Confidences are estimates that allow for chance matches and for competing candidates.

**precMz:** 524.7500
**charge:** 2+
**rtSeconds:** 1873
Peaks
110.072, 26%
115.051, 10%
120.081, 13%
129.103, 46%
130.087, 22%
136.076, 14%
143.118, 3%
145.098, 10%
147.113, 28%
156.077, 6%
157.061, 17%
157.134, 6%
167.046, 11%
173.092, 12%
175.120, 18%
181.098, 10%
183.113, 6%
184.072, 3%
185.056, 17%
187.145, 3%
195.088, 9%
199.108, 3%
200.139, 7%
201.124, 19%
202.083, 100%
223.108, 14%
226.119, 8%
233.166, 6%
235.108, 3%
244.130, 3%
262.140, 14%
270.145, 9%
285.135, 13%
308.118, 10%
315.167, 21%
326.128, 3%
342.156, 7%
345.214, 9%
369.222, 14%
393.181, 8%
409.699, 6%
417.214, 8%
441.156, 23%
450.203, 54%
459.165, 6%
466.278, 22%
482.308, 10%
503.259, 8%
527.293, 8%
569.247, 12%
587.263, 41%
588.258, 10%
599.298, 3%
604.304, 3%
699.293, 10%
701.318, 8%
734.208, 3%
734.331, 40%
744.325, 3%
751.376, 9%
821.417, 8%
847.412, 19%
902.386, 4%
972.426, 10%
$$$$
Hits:
* SNLFHGMDK | 99%
Modifications: none; Error: +4.5 ppm; Protein's organism: Homo sapiens; Order not shown by the fragments: S1-N2
Peak assignments: 110.072 = imm(H), 120.081 = imm(F), 129.103 = y1-H2O, 130.087 = y1-NH3, 147.113 = y1, 184.072 = b2-H2O, 185.056 = b2-NH3, 195.088 = int(HG), 202.083 = b2, 244.130 = y2-H2O, 262.140 = y2, 285.135 = int(FH), 315.167 = b3, 326.128 = int(HGM), 342.156 = int(FHG), 393.181 = y3, 441.156 = int(HGMD), 450.203 = y4, 569.247 = y5-H2O, 587.263 = y5, 599.298 = b5, 734.331 = y6, 847.412 = y7, 902.386 = b8

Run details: Material from Homo sapiens was analysed. The data were collected using HCD fragmentation.